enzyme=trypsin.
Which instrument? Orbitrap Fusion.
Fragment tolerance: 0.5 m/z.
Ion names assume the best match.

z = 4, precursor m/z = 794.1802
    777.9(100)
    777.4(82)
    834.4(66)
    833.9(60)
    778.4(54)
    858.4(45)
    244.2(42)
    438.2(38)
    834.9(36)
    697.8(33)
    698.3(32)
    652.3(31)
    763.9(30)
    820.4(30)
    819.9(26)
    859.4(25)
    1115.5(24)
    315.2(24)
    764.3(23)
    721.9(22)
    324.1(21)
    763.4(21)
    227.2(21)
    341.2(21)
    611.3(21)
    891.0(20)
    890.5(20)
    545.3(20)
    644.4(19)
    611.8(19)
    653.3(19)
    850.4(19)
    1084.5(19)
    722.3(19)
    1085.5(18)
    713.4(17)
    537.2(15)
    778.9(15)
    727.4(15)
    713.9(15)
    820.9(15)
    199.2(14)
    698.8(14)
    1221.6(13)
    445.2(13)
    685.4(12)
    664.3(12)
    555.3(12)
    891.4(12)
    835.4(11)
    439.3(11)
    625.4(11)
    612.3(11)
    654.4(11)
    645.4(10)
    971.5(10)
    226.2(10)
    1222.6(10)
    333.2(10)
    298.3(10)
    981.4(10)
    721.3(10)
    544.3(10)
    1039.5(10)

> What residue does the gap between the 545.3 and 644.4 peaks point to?
A difference of 99.1 is observed; it matches valine (V), residue mass 99.1.

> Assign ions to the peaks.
{"y2 +PK": 244.2, "y3 +A": 315.2, "y5 +MV": 545.3, "y6 +V": 644.4, "y8 +DV": 858.4, "b2 +IL": 227.2, "b3 +A": 298.3, "b4 +F": 445.2, "b9": 971.5, "b10 +I": 1084.5, "b11 +H": 1221.6, "b11^2": 611.3, "b13^2 +FG": 713.4, "b14^2 +Q": 777.9, "b15^2 +I": 834.4, "b16^2 +I": 891.0, "y2-H2O": 226.2, "a2": 199.2, "a6": 625.4, "y13^2 or y19^3": 697.8, "y6 13C": 645.4, "y8 13C": 859.4, "b11 13C": 1222.6}

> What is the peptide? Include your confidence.
ILAFAHGFNIHFGQIIPPENVDVVMVAPK
Probability: 0.99
Close rivals: n/a

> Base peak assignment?
The peak at m/z 777.9 is the ion b14^2, which here means the first 14 residues (ILAFAHGFNIHFGQ), charge 2+.